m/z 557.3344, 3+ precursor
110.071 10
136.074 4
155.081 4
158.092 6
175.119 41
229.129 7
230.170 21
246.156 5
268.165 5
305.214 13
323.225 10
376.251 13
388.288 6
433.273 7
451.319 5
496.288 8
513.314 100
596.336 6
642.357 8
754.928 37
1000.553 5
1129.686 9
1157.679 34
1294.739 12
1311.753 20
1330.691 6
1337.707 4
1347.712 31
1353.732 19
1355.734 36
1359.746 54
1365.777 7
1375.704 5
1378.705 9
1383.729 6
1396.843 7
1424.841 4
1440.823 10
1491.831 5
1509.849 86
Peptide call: [TMTpro]-AGYK[TMTpro]EPGIAR
Estimated confidence: confident, 99%
Monoisotopic mass: 1668.9808 Da; Explained intensity: 46%; Backbone bonds with an ion: 8 of 9; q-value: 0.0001; Source protein: Slit homolog 3 protein (Slit3, Q9WVB4); Location: 874-883
Annotated peaks: Imm-Y 136.074; internal-PG 155.081; y1-NH3 158.092; y1 175.119; y2-NH3 229.129; y2 246.156; internal-PGI 268.165; intact tag 305.214; b1 376.251; b2 433.273; y5-NH3 496.288; y5 513.314; b3 596.336; y6 642.357; a5 1129.686; b5 1157.679; y9 1294.739; b7 1311.753; a8 1396.843; b8 1424.841

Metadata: organism=Mus musculus. The sample: strain: C57BL/6J; genotype: wild type; mixed in run: ages 6, 15, 24 and 30 months. Protease: trypsin. Mass spectrometer: Orbitrap Fusion Lumos.